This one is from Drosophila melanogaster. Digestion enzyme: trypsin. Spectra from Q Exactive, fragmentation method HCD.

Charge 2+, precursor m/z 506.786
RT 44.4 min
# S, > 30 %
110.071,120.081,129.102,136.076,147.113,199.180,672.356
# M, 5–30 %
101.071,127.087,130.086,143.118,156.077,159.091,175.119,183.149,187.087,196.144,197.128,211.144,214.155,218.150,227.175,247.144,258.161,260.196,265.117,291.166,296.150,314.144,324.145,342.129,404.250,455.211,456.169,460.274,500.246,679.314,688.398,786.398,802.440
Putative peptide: LINPDELAK - 99%
Modified residues: none
Elemental formula: C45H77N11O15
Calculated monoisotopic mass: 1011.5601 Da
Matched intensity: 35%
Cleavages seen: 5 of 8
Protein's organism: Drosophila melanogaster
Order not shown by the fragments: P4-D5, E6-L7
Fragment matches: 147.113 y1, 218.150 y2, 460.274 y4, 672.356 y6, 786.398 y7, 227.175 b2, 129.102 y1-18, 130.086 y1-17, 199.180 a2, 342.129 internal-PDE, 455.211 internal-PDEL, 456.169 internal-NPDE